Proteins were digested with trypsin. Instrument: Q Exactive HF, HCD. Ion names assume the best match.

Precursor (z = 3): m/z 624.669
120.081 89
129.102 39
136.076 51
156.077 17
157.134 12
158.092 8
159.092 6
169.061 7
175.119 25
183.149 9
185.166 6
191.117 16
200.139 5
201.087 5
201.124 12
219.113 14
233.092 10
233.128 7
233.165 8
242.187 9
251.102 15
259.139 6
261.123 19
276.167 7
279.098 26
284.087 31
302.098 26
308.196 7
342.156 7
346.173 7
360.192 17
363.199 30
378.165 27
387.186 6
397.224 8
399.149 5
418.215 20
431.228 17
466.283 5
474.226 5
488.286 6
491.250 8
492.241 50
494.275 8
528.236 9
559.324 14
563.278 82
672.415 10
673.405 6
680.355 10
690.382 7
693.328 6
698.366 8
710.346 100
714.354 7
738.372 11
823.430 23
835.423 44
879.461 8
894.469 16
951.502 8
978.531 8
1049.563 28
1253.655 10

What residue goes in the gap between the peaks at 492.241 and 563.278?
A residue mass of 71.037, that of alanine (A), matches the observed gap of 71.037.

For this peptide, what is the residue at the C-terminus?
Residue: arginine (R).

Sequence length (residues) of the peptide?
The peptide has 16 residues.

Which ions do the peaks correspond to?
120.081 (imm. F), 136.076 (imm. Y), 158.092 (y1-NH3), 175.119 (y1), 191.117 (int(FA-CO)), 201.087 (int(AE)), 219.113 (int(FA)), 233.128 (int(PY-CO)), 242.187 (int(LK)), 251.102 (a2), 259.139 (y2-NH3), 261.123 (int(PY)), 276.167 (y2), 279.098 (b2), 346.173 (y3-NH3), 360.192 (int(PYV)), 363.199 (y3), 378.165 (b3), 431.228 (b7-H2O++), 474.226 (y4-H2O), 488.286 (int(KPYV)), 491.250 (b4), 492.241 (y4), 563.278 (y5), 710.346 (y6), 823.430 (y7), 879.461 (b7), 894.469 (y8), 978.531 (b8), 1049.563 (b9), 1253.655 (y11)

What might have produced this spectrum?
#1 YDVLKPYVAIFAESTR - confident, 99%